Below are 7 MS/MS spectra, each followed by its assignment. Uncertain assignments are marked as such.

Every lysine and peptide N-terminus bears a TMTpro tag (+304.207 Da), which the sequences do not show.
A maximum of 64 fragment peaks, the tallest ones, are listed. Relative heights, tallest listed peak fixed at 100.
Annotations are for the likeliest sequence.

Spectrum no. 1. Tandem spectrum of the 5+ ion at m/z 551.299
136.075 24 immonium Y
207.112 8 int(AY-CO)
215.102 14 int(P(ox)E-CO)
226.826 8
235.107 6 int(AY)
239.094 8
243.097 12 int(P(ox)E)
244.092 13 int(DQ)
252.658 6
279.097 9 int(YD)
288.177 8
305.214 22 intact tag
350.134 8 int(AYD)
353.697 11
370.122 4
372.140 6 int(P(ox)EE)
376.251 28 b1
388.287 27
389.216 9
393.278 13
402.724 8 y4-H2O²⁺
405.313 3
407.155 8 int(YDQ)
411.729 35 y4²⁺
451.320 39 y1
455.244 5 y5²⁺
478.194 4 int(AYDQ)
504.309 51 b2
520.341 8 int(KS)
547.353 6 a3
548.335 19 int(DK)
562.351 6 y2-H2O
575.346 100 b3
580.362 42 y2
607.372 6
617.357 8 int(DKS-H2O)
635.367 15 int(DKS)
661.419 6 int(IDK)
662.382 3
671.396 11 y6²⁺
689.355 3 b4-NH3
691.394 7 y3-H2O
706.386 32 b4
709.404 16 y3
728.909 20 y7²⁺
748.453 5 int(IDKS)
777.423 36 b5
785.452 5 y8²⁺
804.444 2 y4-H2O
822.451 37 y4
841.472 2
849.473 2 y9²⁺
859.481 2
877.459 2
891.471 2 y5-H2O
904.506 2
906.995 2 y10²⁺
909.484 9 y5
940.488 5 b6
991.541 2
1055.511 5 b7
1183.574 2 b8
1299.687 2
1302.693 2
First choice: AQAMAYDQIDKSP(ox)EEK - 0.99

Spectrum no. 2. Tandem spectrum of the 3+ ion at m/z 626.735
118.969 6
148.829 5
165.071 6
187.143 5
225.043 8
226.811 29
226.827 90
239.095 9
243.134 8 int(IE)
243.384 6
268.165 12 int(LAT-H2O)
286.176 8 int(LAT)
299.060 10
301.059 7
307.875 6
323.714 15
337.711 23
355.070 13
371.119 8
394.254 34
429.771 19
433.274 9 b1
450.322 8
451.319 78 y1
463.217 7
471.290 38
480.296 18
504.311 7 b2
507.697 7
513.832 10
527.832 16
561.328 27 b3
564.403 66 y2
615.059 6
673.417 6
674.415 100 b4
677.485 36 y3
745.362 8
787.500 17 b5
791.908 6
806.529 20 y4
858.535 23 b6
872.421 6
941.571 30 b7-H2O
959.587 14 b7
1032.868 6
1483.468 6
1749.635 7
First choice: QAGILATIELLK - 0.99

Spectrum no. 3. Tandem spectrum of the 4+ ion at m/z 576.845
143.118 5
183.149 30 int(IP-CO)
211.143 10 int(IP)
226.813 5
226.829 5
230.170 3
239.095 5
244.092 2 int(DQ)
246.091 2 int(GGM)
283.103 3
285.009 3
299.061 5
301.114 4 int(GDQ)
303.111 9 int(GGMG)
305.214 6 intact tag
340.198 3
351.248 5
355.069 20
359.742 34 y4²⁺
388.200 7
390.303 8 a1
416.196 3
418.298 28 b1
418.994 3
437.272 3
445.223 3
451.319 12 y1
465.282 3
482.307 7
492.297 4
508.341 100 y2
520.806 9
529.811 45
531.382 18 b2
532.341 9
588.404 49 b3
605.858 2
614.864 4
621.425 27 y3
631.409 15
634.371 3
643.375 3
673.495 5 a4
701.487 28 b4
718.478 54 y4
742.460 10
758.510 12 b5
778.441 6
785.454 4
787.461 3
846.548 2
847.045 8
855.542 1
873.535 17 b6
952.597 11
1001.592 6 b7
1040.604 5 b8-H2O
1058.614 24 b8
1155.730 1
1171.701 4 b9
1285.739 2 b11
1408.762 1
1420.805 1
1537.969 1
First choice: ILGLGDQGIGGMGIPIGK - 0.99

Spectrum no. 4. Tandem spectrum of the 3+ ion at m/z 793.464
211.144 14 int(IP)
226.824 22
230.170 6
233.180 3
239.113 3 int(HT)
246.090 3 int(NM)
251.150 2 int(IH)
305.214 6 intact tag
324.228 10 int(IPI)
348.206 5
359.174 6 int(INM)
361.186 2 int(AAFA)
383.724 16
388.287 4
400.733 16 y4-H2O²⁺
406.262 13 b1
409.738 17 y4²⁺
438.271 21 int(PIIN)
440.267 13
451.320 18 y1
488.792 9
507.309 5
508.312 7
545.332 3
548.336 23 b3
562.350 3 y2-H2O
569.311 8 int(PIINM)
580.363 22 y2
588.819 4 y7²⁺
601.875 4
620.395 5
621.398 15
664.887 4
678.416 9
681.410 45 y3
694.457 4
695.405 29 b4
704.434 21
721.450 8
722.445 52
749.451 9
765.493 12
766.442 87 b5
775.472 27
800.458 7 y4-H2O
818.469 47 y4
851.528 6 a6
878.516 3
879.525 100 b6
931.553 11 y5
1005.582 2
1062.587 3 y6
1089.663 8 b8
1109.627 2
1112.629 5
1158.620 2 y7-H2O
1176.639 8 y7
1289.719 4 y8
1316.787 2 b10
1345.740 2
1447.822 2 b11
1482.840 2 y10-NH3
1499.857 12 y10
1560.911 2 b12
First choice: TAAFAIPIINMIHTEK - 0.99

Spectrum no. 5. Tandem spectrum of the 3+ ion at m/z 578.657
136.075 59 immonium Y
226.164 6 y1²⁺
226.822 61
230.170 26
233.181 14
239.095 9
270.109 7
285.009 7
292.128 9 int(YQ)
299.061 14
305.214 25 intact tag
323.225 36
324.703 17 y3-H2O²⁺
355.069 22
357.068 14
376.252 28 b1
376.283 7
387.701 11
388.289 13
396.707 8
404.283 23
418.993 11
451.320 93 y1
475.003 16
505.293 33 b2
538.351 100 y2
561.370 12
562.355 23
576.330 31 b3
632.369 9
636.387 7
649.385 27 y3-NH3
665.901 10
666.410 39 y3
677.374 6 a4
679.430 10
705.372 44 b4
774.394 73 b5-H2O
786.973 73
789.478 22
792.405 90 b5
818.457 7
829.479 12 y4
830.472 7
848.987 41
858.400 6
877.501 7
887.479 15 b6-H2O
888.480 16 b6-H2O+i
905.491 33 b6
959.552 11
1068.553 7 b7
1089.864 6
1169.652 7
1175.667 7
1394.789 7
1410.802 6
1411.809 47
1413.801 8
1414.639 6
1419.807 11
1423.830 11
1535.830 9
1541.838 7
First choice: AEAESLYQSK - 0.99

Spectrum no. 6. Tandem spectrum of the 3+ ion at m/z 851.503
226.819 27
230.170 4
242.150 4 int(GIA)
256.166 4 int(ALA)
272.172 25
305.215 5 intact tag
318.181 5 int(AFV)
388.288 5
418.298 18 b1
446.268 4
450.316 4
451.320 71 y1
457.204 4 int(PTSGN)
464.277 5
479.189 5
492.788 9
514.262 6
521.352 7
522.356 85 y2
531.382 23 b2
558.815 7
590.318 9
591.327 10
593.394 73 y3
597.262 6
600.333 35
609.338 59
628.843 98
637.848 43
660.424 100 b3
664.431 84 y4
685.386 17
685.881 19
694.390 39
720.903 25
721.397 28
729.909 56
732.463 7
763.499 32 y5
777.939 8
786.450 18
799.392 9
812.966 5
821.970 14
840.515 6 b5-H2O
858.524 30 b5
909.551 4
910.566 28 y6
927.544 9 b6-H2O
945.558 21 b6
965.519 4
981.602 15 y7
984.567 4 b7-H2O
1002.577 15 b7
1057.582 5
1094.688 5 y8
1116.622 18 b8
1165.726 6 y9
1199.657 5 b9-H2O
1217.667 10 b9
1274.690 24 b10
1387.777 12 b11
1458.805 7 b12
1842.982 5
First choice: IIEPTSGNTGIALAFVAAAK - 0.75 or ILEPTSGNTGIALAFVAAAK - 0.25

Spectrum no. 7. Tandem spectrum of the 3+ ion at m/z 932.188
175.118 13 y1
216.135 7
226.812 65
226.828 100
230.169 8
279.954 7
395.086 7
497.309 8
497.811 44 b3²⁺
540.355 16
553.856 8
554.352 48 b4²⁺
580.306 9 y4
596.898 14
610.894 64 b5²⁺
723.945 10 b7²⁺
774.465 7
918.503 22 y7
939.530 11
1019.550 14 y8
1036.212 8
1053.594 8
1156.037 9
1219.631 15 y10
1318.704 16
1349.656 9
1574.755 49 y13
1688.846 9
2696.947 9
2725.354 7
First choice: KQEILPEEAETPLQYLER - 0.99

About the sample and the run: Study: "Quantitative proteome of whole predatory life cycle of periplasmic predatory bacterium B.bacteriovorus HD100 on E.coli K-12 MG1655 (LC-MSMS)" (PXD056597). The sample analysed here came from Bdellovibrio bacteriovorus HD100. The sample was digested using trypsin. The mass spectrometer used for acquisition was Orbitrap Fusion Lumos.